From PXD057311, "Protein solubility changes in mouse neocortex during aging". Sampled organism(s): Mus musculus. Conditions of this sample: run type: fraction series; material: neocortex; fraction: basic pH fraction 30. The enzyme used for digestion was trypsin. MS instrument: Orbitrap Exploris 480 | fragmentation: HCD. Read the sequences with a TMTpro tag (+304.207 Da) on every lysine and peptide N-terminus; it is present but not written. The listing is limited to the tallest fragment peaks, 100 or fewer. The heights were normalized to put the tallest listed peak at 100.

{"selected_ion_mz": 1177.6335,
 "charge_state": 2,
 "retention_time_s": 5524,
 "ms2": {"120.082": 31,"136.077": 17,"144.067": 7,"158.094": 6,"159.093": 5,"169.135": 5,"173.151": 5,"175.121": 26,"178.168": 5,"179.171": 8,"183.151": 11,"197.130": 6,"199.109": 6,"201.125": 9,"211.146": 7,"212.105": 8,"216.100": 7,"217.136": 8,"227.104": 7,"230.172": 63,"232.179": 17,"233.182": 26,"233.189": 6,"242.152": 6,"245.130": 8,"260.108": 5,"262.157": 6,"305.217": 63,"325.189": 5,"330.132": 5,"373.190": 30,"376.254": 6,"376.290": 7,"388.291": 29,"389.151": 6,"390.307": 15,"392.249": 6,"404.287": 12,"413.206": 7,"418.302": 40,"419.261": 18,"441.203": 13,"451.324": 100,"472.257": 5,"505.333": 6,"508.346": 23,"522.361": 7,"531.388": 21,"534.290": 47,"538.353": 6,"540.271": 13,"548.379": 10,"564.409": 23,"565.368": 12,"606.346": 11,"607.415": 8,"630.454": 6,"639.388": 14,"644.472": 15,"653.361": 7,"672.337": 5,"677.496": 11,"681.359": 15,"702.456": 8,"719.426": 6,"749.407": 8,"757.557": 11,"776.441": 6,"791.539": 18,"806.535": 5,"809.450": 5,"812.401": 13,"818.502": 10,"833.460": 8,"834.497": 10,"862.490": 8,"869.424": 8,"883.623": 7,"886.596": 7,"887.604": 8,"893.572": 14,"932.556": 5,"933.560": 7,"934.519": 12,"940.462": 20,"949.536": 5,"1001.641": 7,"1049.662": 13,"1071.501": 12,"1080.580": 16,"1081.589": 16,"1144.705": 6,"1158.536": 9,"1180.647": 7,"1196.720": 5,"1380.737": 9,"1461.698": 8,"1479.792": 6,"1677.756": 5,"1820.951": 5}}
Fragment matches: 120.082 = imm. F | 260.108 = internal MGA | 305.217 = intact tag | 419.261 = b1+ | 451.324 = y1+ | 534.290 = b2+ | 564.409 = y2+ | 653.361 = a3+ | 677.496 = y3+ | 681.359 = b3+ | 806.535 = y4+ | 812.401 = b4+ | 869.424 = b5+ | 893.572 = y5+ | 940.462 = b6+ | 1049.662 = y7+ | 1071.501 = b7+ | 1158.536 = b8+ | 1461.698 = b11+
Interpretation: NDFMGAMSFGVSELLK, 99%
Modifications: only the fixed ones
Formula: C93[13C]14H170N20[15N]4O30S2
Theoretical neutral mass: 2353.2307 Da
Bonds covered: 14 of 15
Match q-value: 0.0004
Taxon: Mus musculus